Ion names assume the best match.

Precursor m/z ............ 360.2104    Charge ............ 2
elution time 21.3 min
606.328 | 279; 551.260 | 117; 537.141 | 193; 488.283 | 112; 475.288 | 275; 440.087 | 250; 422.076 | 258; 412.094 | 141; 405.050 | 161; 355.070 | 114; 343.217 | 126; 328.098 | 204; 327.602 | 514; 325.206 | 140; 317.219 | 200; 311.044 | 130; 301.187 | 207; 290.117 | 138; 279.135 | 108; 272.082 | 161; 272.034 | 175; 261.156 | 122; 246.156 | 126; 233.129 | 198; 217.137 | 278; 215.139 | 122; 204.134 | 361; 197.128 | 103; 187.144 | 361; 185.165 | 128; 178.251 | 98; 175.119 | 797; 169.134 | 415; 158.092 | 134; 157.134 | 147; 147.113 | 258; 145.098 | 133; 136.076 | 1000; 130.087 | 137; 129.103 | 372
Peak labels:
mz,ion
147.113,y1
204.134,y2
317.219,y3
475.288,y5
606.328,y6
129.103,y1-H2O
130.087,y1-NH3
217.137,a2
Shortlist:
1. IMGTLGK | very strong, 99%
Modifications: none
Molecular formula: C31H58N8O9S
Error: +2.1 ppm
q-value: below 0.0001
Precursor neutral mass: 718.406 Da
Order taken from the database: G3-T4

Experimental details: Organism(s): Moorella thermoacetica ATCC 39073. Experimental condition: strain: ATCC 39073. Proteins were subjected to digestion with trypsin. The fragmentation method was HCD, and the measurements were made on Orbitrap Fusion Lumos.